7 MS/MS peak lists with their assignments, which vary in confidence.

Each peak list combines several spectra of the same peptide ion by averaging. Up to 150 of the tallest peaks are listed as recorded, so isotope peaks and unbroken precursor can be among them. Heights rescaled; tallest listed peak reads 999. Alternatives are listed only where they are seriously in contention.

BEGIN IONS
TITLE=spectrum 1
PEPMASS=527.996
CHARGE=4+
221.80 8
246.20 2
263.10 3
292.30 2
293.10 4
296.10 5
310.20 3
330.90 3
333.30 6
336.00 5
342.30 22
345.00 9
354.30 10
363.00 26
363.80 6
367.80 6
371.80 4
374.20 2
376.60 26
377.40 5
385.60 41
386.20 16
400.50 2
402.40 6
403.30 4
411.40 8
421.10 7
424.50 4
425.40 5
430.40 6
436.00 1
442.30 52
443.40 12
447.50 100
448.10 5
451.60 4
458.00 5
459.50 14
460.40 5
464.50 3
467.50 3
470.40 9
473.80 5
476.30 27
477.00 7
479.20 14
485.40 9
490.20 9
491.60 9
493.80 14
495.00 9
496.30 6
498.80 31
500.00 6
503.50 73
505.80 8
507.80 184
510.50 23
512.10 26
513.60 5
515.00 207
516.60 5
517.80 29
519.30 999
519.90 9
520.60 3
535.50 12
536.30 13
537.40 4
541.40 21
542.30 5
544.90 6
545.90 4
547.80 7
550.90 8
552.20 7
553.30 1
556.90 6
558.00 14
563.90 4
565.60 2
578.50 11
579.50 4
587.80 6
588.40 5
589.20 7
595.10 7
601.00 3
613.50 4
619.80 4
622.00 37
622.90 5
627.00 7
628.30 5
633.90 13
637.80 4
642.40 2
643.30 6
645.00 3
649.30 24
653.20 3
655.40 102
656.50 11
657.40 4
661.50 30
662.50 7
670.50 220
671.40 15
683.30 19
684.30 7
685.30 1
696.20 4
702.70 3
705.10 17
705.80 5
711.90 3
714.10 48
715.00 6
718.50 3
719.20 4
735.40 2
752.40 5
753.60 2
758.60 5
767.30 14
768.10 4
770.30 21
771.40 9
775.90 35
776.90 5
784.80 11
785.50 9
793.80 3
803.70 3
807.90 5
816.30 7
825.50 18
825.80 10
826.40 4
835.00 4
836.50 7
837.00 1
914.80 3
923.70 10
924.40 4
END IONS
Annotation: no ion series assigned
Best candidate: none found

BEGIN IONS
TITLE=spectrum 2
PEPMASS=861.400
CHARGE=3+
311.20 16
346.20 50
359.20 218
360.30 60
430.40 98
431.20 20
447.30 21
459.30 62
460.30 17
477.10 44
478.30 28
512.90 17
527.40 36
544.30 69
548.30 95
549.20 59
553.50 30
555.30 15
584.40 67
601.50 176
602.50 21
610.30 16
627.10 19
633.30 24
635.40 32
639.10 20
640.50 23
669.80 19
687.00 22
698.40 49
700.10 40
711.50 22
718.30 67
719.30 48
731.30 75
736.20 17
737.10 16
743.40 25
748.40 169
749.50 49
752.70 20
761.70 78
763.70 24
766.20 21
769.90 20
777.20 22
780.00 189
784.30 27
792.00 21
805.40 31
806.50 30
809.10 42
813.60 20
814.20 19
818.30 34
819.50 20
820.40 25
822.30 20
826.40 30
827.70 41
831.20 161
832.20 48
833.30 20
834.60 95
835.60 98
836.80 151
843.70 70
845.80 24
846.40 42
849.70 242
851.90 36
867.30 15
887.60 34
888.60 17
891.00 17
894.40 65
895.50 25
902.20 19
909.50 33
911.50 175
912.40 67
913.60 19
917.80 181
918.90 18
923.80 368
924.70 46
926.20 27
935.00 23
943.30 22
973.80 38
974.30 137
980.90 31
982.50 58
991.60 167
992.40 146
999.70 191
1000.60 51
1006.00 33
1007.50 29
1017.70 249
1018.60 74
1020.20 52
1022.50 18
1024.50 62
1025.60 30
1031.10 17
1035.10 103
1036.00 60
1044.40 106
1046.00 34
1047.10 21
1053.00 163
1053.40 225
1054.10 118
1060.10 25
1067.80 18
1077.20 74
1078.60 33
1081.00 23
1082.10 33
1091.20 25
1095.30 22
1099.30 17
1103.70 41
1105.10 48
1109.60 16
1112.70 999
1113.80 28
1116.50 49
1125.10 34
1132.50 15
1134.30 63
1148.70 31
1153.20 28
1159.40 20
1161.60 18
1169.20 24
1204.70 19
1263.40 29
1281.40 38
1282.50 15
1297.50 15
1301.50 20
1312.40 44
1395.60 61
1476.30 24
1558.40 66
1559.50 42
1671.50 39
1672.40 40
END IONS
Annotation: 359.20 is y3 +PSR | 430.40 is y4 +A | 544.30 is y5 +N | 601.50 is y6 +G | 748.40 is y7 +F | 911.50 is y8 +Y | 1024.50 is y9 +L | 447.30 is b4 | 633.30 is b6 +GE | 1395.60 is b14 | 780.00 is b15(2+) +Y | 917.80 is b17(2+) +LY | 991.60 is b18(2+) +F | 1116.50 is b11-18 | 431.20 is y4 M+1 | 602.50 is y6 M+1 | 749.50 is y7 M+1 | 912.40 is y8 M+1 | 1025.60 is y9 M+1
Best candidate: M(ox)VLSGEGSDEIFGGYLYFGNAPSR
Chance of being right: 0.99
Share of listed intensity explained: 20%; Bonds covered: 10 of 23; Protein: Probable asparagine synthetase [glutamine-hydrolyzing] (asn1, P78753); Residues: 351-374

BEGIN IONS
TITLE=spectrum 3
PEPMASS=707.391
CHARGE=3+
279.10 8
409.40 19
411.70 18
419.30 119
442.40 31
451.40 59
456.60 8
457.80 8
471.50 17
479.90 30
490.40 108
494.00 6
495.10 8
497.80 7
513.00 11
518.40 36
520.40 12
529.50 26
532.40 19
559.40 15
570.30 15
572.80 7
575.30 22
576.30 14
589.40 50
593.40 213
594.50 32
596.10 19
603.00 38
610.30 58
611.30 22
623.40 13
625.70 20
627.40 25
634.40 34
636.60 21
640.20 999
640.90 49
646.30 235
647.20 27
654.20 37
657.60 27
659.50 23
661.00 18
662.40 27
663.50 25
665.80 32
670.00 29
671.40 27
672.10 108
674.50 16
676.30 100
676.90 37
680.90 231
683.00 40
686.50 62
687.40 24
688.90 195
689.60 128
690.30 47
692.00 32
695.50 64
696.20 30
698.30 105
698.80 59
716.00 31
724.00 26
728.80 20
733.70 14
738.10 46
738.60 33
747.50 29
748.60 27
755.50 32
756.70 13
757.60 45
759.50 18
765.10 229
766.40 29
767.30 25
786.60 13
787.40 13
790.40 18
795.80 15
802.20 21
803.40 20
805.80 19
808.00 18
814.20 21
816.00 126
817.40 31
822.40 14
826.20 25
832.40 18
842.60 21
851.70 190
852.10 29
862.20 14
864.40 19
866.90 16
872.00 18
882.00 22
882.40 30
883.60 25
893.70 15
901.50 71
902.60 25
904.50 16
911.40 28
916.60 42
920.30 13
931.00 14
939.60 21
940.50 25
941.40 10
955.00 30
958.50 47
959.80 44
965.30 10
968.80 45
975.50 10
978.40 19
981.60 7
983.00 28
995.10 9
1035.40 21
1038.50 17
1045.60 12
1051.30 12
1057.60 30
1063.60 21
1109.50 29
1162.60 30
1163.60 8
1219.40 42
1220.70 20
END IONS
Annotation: 419.30 is y3 +PFR | 490.40 is y4 +A | 589.40 is y5 +V | 646.30 is y6 +G | 747.50 is y7 +T | 901.50 is y9 +PG | 958.50 is y10 +G | 479.90 is y10(2+) | 1057.60 is y11 +V | 716.00 is y14(2+) +IIM(ox) | 593.40 is b6 | 916.60 is b9 +PII | 1063.60 is b10 +M(ox) | 1162.60 is b11 +V | 816.00 is b17(2+) | 851.70 is b18(2+) +A | 575.30 is b6-18 | 594.50 is b6 M+1 | 647.20 is y6 M+1 | 902.60 is y9 M+1 | 1163.60 is b11 M+1
Best candidate: LAPPDVPIIM(ox)VGPGTGVAPFR
Chance of being right: 0.99
Share of listed intensity explained: 24%; Bonds covered: 11 of 20; Protein: NADPH--cytochrome P450 reductase (ccr1, P36587); Residues: 526-546

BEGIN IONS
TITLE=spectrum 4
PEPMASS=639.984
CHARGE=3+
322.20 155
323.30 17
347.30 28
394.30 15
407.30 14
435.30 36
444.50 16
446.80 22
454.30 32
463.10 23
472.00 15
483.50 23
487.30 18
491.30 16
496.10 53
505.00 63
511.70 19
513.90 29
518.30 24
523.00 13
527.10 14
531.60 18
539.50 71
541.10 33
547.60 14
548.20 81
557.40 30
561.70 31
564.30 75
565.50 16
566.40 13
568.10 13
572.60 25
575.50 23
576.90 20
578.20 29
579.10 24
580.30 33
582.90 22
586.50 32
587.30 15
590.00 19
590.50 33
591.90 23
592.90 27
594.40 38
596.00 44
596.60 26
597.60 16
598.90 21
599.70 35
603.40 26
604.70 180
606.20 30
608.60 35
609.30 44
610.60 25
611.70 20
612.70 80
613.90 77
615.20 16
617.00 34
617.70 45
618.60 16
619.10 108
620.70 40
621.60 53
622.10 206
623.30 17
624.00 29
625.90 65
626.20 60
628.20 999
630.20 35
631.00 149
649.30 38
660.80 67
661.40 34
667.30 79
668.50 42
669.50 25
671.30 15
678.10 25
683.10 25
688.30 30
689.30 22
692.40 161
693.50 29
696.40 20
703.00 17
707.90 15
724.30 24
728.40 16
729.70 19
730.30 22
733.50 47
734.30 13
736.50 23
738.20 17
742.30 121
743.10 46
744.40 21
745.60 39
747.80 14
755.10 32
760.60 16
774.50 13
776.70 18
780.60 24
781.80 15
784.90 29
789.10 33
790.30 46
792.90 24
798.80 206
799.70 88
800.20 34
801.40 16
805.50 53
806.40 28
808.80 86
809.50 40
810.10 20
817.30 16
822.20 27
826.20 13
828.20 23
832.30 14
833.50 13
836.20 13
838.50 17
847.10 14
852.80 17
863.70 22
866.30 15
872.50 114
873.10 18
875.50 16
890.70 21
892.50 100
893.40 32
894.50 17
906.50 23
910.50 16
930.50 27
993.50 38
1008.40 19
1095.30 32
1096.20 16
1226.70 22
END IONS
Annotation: 322.20 is y2 +FR | 435.30 is y3 +I | 564.30 is y4 +E | 692.40 is y5 +Q | 805.50 is y6 +I | 892.50 is y7 +S | 993.50 is y8 +T | 667.30 is b6 | 724.30 is b7 +G | 742.30 is b14(2+) | 798.80 is b15(2+) +I | 872.50 is b16(2+) +F | 649.30 is b6-18 | 548.20 is b11-18(2+) | 604.70 is b12-18(2+) | 693.50 is y5 M+1 | 806.40 is y6 M+1 | 893.40 is y7 M+1
Best candidate: M(ox)SATFIGNSTSIQEIFR
Chance of being right: 0.99
Share of listed intensity explained: 24%; Bonds covered: 10 of 16; Protein: Tubulin beta chain (nda3, P05219); Residues: 363-379

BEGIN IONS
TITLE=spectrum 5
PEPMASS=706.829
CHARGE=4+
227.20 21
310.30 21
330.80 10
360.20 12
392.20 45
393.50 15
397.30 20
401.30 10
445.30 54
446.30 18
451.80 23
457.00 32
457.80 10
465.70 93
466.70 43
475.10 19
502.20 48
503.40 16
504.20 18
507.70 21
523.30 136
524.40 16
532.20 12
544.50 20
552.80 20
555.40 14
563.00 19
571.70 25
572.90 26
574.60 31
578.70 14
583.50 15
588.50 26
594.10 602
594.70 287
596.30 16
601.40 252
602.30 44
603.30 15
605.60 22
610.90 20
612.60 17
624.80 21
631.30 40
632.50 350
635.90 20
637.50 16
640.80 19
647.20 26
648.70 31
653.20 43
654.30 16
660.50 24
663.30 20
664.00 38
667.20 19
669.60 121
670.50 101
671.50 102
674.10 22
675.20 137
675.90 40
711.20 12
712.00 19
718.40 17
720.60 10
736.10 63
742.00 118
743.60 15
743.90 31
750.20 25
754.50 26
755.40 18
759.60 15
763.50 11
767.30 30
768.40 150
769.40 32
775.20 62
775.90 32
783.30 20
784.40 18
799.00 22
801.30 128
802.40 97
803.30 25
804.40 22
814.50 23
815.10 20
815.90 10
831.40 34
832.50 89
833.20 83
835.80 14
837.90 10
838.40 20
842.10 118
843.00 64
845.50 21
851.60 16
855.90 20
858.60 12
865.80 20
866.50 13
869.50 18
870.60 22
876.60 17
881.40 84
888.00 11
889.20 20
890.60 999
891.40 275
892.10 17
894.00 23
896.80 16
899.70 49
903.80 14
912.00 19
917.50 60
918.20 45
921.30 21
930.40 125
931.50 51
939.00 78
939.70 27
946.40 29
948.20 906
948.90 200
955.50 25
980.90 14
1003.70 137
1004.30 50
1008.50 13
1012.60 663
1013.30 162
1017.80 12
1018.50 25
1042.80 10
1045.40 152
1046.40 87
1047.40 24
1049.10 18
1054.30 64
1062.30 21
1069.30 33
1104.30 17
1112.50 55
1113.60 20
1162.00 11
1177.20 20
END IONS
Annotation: 1062.30 is y8 | 768.40 is y12(2+) | 842.10 is y13(2+) +F | 890.60 is y14(2+) +P | 594.10 is y14(3+) | 948.20 is y15(2+) +D | 632.50 is y15(3+) | 1012.60 is y16(2+) +E | 675.20 is y16(3+) | 1112.50 is y18(2+) +SI | 742.00 is y18(3+) | 502.20 is b4 | 601.40 is b5 +V | 801.30 is b7 +SI | 930.40 is b8 +E | 465.70 is b8(2+) | 523.30 is b9(2+) +D | 833.20 is y13-17(2+) or y13-18(2+) | 503.40 is b4 M+1 | 602.30 is b5 M+1 | 931.50 is b8 M+1
Best candidate: KYPIVSIEDPFDQDDWSAWTHM(ox)K
Chance of being right: 0.98
Share of listed intensity explained: 52%; Bonds covered: 8 of 22; Protein: Enolase 1-1 (eno101, P40370); Residues: 288-310

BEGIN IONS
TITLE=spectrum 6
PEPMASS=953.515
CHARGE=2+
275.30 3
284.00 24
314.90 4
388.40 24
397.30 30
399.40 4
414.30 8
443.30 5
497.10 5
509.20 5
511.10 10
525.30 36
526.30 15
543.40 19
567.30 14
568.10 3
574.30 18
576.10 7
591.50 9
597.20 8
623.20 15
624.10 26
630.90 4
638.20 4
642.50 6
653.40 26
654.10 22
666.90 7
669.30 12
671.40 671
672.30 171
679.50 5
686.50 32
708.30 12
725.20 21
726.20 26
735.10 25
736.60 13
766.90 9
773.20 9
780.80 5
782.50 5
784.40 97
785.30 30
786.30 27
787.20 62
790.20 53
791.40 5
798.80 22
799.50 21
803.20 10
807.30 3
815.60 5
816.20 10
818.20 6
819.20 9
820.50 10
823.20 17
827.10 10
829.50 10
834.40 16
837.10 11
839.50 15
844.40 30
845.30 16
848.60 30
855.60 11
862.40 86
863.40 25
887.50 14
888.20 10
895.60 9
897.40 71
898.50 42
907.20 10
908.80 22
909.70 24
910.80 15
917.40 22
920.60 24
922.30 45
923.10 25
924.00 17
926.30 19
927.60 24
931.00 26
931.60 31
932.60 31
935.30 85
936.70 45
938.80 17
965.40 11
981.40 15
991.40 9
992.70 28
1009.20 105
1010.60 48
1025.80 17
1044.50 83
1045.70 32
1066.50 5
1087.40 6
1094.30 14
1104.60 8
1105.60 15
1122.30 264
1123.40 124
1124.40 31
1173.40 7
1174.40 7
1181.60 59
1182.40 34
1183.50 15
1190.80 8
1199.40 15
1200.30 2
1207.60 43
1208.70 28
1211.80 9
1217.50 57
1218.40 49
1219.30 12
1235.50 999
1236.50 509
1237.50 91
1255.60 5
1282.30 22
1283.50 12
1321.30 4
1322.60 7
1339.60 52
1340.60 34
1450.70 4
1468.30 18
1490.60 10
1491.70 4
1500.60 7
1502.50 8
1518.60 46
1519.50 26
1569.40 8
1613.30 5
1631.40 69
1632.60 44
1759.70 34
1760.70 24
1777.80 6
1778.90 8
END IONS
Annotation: 671.40 is y5 | 784.40 is y6 +I | 897.40 is y7 +L | 1044.50 is y8 +F | 1181.60 is y9 +H | 1339.60 is y11 +GT | 798.80 is y13(2+) +QE | 624.10 is b6 | 725.20 is b7 +T | 862.40 is b8 +H | 1009.20 is b9 +F | 1122.30 is b10 +L | 1235.50 is b11 +I | 1518.60 is b13 +PW | 1759.70 is b15 +LQ | 844.40 is b8-18 | 1217.50 is b11-18 | 1207.60 is a11 | 672.30 is y5 M+1 | 785.30 is y6 M+1 | 863.40 is b8 M+1 | 898.50 is y7 M+1 | 1045.70 is y8 M+1 | 1123.40 is b10 M+1 | 1182.40 is y9 M+1 | 1236.50 is b11 M+1 | 1340.60 is y11 M+1 | 1519.50 is b13 M+1 | 1760.70 is b15 M+1
Best candidate: Q(pyro)VVQEGTHFLIPWLQK
Chance of being right: 0.99
Share of listed intensity explained: 65%; Bonds covered: 10 of 15; Protein: Prohibitin-1 (phb1, Q9P7H3); Residues: 47-62

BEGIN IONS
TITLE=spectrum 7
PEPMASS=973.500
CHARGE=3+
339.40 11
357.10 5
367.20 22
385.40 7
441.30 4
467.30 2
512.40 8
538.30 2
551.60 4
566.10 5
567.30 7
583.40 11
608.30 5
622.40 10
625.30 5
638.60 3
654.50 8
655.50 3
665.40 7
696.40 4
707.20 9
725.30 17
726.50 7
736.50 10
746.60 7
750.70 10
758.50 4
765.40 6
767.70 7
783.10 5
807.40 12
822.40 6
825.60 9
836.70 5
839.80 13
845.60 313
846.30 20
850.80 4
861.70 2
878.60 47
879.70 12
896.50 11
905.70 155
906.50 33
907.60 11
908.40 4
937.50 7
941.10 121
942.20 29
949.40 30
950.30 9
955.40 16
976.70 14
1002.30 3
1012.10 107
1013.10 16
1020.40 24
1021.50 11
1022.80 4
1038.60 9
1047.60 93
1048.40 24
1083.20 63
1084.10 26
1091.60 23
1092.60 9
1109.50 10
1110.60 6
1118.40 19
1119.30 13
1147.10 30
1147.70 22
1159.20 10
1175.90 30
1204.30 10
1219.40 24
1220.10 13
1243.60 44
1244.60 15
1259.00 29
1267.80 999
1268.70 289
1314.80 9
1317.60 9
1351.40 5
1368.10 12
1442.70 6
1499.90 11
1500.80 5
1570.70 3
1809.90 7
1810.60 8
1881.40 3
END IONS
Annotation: 1243.60 is y12 | 905.70 is y20(2+) | 941.10 is y21(2+) +A | 1012.10 is y23(2+) +AA | 1047.60 is y24(2+) +A | 1083.20 is y25(2+) +A | 1147.10 is y27(2+) +GA | 1175.90 is y28(2+) +G | 1219.40 is y29(2+) +S | 1267.80 is y30(2+) +P | 845.60 is y30(3+) | 367.20 is b4-18 | 1020.40 is b13-18 | 1091.60 is b14-18 | 1021.50 is b13-18 M+1 | 1092.60 is b14-18 M+1 | 1244.60 is y12 M+1
Best candidate: LATVPSGGAAAAAAPAAAGGAAPAAEEAAKEEAK
Chance of being right: 0.90
Share of listed intensity explained: 66%; Bonds covered: 10 of 33; Protein: Large ribosomal subunit protein P2C (rpp203, O14317); Residues: 62-95

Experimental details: Taxonomy: Schizosaccharomyces pombe. The technique used to fragment the peptides was CID. Expect fragment mass errors of up to 0.5 m/z.